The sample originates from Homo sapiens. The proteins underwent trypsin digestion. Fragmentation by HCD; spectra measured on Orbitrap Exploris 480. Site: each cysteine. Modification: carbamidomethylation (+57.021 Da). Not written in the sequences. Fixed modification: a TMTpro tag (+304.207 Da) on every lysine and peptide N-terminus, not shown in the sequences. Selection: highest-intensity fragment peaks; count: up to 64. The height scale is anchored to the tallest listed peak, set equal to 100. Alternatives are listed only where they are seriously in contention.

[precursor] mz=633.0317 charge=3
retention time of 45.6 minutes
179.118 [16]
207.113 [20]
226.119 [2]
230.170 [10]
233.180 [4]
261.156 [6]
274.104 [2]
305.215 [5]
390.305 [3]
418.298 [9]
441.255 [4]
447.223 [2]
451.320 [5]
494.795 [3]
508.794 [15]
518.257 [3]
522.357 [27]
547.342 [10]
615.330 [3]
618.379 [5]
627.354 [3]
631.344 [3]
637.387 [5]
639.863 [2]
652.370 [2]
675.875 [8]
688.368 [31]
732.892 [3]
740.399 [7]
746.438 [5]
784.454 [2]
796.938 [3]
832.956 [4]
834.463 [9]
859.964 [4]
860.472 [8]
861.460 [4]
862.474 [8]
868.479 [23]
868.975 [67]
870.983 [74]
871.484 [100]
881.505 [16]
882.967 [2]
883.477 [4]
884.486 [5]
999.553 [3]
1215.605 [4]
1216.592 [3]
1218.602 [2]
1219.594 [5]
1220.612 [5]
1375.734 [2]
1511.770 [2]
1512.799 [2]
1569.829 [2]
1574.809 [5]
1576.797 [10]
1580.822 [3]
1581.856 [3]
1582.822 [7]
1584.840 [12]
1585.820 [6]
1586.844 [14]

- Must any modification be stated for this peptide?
  No modifications to list.

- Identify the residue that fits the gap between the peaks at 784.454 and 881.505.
  The spacing of 97.051 matches proline (P), whose residue mass is 97.053.

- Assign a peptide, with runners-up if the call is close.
  IEAQNRPFDAK
Probability correct: 99%
Competing matches: -

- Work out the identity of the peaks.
  whole tag (305.215); a1 (390.305); b1 (418.298); y5²⁺ (441.255); y1 (451.320); b6²⁺ (508.794); y2 (522.357); b2 (547.342); b3 (618.379); prec-NH3³⁺ (627.354); y3 (637.387); y9²⁺ (675.875); b9²⁺ (688.368); y10²⁺ (740.399); b4 (746.438); y4 (784.454); b5 (860.472); y5 (881.505); b6-NH3 (999.553); b9 (1375.734)

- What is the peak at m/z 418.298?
  m/z 418.298 is assigned as b1, that is, the first residue (I), charge 1+.